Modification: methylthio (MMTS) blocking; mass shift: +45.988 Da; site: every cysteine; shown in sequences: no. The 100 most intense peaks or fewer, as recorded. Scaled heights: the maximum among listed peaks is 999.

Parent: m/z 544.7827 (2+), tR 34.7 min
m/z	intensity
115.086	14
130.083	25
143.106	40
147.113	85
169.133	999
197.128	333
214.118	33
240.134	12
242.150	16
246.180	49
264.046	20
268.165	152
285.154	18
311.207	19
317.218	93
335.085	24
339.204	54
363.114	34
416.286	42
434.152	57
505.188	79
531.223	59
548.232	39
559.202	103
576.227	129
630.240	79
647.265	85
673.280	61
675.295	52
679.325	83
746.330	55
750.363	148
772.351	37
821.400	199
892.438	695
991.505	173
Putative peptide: PVAAACNVAVK 99%
Calculated mass: 1087.5518 Da
Residues the ladder does not order: C6-N7
Annotation:
147.113  y1+
169.133  a2+
197.128  b2+
214.118  int. NV
242.150  int. VAA
246.180  y2+
264.046  int. CN
268.165  b3+
285.154  int. NVA
311.207  a4+
317.218  y3+
335.085  int. ACN
339.204  b4+
363.114  int. CNV
416.286  y4+
434.152  int. ACNV
673.280  b7+
679.325  y6+
750.363  y7+
772.351  b8+
821.400  y8+
892.438  y9+
991.505  y10+

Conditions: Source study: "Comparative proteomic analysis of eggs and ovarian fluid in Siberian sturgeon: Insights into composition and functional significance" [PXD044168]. The sample was prepared from Acipenser baerii. Comparative proteomic study of eggs and ovarian fluid collected from the same five hormonally stimulated Siberian sturgeon females in the spawning season. The aim was to characterise the protein composition of both materials and identify differentially abundant proteins and their functions. Proteolysis: trypsin. Measured on Orbitrap Exploris 480.